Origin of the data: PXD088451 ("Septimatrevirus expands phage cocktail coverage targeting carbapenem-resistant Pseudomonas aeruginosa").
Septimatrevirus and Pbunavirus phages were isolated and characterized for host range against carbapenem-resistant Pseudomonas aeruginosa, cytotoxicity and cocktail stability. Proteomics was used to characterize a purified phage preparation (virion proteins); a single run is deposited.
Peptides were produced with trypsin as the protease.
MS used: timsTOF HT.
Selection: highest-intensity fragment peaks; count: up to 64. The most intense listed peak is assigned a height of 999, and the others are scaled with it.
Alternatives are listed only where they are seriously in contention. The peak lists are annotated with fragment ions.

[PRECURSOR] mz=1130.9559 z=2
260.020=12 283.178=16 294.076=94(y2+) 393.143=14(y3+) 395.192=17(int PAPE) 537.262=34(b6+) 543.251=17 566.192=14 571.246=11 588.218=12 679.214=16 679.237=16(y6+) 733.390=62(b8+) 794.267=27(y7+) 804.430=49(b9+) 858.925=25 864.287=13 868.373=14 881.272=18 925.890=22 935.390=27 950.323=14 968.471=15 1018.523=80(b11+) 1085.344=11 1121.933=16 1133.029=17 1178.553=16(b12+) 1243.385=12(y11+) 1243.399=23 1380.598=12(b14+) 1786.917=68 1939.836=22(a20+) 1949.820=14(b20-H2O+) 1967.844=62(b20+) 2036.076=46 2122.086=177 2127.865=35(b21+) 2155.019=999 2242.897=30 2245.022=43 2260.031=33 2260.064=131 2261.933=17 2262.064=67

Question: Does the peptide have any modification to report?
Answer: Yes. To report: carbamidomethylation on C12 and carbamidomethylation on C21.

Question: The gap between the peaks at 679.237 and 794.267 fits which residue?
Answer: The gap amounts to 115.030; the matching residue is aspartate (D) at residue mass 115.027.

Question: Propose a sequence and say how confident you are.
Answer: AAPAPEPVADVC[+57.0215]SDSDNDGVC[+57.0215]D - 99%